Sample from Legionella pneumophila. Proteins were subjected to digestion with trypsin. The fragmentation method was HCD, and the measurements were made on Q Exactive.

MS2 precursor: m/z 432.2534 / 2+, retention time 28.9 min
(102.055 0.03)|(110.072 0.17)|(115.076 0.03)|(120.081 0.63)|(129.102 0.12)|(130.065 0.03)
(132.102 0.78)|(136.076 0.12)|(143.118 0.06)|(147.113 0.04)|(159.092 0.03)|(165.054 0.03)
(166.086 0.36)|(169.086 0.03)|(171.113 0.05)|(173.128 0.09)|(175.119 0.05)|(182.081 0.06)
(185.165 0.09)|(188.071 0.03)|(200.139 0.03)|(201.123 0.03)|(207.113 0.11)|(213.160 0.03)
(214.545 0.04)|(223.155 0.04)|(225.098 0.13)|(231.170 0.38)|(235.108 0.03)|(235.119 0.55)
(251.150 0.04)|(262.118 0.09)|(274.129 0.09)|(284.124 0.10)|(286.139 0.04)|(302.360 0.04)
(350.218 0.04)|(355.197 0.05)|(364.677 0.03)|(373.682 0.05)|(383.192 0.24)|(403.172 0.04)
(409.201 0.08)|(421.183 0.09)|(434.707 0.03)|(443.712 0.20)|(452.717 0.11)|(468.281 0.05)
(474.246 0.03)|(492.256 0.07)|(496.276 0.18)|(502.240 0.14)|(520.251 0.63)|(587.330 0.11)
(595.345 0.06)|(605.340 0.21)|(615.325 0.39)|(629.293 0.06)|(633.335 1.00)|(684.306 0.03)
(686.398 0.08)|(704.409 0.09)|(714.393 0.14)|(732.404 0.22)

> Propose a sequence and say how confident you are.
HPGEVIVL 98%

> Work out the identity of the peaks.
102.055 imm(E) | 110.072 imm(H) | 132.102 y1 | 213.160 y2-H2O | 231.170 y2 | 235.119 b2 | 274.129 b3-H2O | 284.124 int(PGE) | 286.139 int(GEV) | 383.192 int(PGEV) | 403.172 b4-H2O | 421.183 b4 | 492.256 a5 | 496.276 int(PGEVI) | 502.240 b5-H2O | 520.251 b5 | 595.345 int(PGEVIV) | 605.340 a6 | 615.325 b6-H2O | 633.335 b6 | 704.409 a7 | 714.393 b7-H2O | 732.404 b7

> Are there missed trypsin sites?
There are none.